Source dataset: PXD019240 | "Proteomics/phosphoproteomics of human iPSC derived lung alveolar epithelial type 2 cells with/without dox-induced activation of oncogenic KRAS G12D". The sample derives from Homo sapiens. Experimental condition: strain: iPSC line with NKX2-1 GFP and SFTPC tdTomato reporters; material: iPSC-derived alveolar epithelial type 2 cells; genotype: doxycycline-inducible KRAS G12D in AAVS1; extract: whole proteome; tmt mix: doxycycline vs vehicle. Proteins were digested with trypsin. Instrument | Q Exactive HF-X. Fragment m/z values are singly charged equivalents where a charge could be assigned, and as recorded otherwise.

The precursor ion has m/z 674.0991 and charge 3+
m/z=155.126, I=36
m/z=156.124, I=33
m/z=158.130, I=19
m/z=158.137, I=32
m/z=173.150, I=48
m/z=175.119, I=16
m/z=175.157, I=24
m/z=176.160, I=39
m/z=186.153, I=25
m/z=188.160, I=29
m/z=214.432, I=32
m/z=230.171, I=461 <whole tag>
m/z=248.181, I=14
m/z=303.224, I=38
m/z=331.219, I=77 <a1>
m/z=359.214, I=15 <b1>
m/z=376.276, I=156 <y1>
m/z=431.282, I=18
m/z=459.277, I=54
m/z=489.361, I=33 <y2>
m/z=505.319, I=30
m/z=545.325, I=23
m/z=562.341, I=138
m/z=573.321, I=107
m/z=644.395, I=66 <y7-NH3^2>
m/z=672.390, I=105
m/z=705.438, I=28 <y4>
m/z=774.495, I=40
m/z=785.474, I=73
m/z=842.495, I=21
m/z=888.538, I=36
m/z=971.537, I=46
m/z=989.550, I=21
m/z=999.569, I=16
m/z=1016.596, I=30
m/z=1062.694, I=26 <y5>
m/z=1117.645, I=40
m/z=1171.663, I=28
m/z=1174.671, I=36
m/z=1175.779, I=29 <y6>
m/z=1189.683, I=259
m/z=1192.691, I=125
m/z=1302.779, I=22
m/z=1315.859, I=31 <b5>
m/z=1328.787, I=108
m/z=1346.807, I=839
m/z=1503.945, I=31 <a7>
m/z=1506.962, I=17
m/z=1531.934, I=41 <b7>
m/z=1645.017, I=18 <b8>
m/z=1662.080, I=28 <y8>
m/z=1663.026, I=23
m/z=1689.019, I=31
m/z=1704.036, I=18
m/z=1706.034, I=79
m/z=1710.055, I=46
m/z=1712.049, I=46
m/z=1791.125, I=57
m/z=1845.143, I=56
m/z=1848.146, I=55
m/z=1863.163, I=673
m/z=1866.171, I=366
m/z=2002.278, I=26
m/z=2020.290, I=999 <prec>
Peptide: (tmt)-EK(tmt)EIK(tmt)SELK(tmt)
Probability correct: 0.90
Formula: C80[13C]16H166N16[15N]4O25
Calculated mass: 2019.2751 Da
Intensity explained: 33%
Cleavages seen: 6 of 8
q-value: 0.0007
From protein: DNA-dependent protein kinase catalytic subunit (PRKDC, P78527)
Position in protein: 2754-2762
Protein's organism: Homo sapiens
Order not shown by the fragments: K2-E3, S6-E7